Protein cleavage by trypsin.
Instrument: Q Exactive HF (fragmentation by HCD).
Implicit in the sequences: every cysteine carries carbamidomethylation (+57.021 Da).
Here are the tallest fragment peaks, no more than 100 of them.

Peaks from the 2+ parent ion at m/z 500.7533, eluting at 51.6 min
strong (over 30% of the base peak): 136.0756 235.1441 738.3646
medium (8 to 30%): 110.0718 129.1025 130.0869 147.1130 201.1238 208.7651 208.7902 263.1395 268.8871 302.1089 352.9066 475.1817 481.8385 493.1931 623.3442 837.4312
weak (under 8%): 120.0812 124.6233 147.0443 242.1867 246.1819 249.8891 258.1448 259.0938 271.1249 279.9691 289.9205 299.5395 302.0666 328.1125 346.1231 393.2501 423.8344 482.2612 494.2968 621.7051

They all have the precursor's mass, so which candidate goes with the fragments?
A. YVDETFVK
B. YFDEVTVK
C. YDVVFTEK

(A)
b and y ions matched in the spectrum: 8 for A, 3 for B and 3 for C.

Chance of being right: 99%
Annotated peaks: 120.0812 = immonium F | 129.1025 = y1-H2O | 130.0869 = y1-NH3 | 136.0756 = immonium Y | 147.1130 = y1 | 235.1441 = a2 | 246.1819 = y2 | 263.1395 = b2 | 328.1125 = int DET-H2O | 346.1231 = int DET | 393.2501 = y3 | 493.1931 = int DETF | 494.2968 = y4 | 623.3442 = y5 | 738.3646 = y6 | 837.4312 = y7